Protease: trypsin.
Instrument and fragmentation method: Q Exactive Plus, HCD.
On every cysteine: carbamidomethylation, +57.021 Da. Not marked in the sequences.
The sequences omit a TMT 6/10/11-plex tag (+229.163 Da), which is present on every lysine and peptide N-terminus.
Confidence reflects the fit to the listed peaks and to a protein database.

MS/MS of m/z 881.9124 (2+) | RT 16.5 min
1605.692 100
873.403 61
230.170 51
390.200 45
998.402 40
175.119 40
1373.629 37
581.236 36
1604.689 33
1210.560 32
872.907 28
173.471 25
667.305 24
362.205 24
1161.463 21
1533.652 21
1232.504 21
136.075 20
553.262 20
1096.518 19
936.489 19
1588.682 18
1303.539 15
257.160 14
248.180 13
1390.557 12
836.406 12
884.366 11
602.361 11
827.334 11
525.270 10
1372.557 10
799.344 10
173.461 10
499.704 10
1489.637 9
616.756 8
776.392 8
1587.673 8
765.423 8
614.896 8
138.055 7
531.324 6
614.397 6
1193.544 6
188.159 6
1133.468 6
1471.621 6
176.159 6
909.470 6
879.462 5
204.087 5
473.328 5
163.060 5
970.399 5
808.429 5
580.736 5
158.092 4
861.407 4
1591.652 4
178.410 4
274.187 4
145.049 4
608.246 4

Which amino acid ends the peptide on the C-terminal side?
R (arginine).

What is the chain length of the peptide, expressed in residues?
Number of residues: 13.

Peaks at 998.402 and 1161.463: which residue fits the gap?
The gap amounts to 163.061; the matching residue is tyrosine (Y) at residue mass 163.063.

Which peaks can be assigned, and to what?
175.12,y1 +R
274.19,y2 +V
531.32,y5 +ASV
602.36,y6 +A
765.42,y7 +Y
879.46,y8 +N
936.49,y9 +G
1096.52,y10 +C
1210.56,y11 +N
1373.63,y12 +Y
390.20,b1 +C
553.26,b2 +Y
667.31,b3 +N
827.33,b4 +C
998.40,b6 +GN
1161.46,b7 +Y
1232.50,b8 +A
1303.54,b9 +A
1390.56,b10 +S
1489.64,b11 +V
158.09,y1-NH3
257.16,y2-NH3
1193.54,y11-NH3
1372.56,b10-H2O
1471.62,b11-H2O
362.21,a1
525.27,a2
799.34,a4
970.40,a6
1133.47,a7
872.91,precursor-H2O^2
873.40,precursor-NH3^2
136.08,imm. Y
230.17,tag ion

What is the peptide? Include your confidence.
CYNCGNYAASVVR (confidence 99%)